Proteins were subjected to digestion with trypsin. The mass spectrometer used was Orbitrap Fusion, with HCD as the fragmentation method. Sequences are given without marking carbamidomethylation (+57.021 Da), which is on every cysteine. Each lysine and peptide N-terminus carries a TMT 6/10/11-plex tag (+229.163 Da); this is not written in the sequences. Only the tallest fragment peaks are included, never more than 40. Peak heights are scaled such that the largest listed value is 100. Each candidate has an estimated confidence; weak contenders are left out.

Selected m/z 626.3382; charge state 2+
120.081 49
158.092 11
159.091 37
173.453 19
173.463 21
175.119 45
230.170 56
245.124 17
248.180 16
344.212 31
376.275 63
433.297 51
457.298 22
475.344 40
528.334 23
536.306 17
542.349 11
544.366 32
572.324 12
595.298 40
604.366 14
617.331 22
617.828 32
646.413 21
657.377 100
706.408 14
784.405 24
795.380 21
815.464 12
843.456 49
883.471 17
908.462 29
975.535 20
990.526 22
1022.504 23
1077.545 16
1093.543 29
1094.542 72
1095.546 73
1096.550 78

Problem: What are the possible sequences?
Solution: NLAEWFSR, probability 99%

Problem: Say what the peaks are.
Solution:
immonium F	120.081
y1-NH3	158.092
immonium W	159.091
y1	175.119
whole tag	230.170
y2-NH3	245.124
b1	344.212
b2	457.298
b3	528.334
y4	595.298
parent-H2O(2+)	617.331
parent-NH3(2+)	617.828
b4	657.377
y6	795.380
a5	815.464
b5	843.456
y7	908.462
b6	990.526

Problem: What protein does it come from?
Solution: NLR family member X1 (NLRX1, Q86UT6), residues 85 to 92.

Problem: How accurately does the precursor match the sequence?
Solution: +0.6 ppm, based on a calculated m/z of 626.3378.

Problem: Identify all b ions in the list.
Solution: b1, b2, b3, b4, b5 and b6.